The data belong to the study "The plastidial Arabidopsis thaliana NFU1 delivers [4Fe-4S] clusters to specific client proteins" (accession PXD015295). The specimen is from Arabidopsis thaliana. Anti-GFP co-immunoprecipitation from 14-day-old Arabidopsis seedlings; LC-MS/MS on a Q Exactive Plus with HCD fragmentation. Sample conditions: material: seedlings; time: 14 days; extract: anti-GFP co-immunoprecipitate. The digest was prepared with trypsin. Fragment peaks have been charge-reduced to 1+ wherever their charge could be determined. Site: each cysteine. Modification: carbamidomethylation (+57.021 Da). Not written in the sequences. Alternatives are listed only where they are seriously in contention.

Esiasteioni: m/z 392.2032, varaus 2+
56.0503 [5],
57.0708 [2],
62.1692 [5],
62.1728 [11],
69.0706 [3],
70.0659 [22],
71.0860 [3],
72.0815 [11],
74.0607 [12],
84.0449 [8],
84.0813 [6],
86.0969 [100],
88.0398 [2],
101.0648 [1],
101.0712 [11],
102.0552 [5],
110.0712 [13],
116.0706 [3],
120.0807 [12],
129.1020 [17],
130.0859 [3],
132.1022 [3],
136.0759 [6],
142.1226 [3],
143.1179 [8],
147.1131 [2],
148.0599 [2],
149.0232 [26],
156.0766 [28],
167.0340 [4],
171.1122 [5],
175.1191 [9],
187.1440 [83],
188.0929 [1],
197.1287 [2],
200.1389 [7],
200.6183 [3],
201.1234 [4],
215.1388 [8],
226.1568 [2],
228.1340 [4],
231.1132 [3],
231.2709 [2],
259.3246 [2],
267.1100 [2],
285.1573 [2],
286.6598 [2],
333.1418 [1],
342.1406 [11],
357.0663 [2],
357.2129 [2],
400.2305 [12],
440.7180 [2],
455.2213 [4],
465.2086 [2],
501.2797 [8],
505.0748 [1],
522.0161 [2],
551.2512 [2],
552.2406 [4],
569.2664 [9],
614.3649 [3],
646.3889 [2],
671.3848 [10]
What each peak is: 74.06 = a_1 | 84.04 = imm(E-18) | 86.10 = imm(L/I) | 102.06 = imm(E) | 110.07 = imm(H) | 143.12 = internal IG-28 | 156.08 = y_1 | 171.11 = internal IG | 187.14 = a_2 | 197.13 = b_2-18 | 200.14 = internal IN-28 | 215.14 = b_2 | 228.13 = internal IN | 267.11 = y_2-18 | 285.16 = internal NIG | 342.14 = y_3 | 455.22 = y_4 | 551.25 = y_5-18 | 552.24 = y_5-17 | 569.27 = y_5
Proposed peptides:
1. TINIGEH, probability 0.90
Modified residues: none | Explained intensity: 57% | Protein's organism: Arabidopsis thaliana | Specificity: one end was not made by the enzyme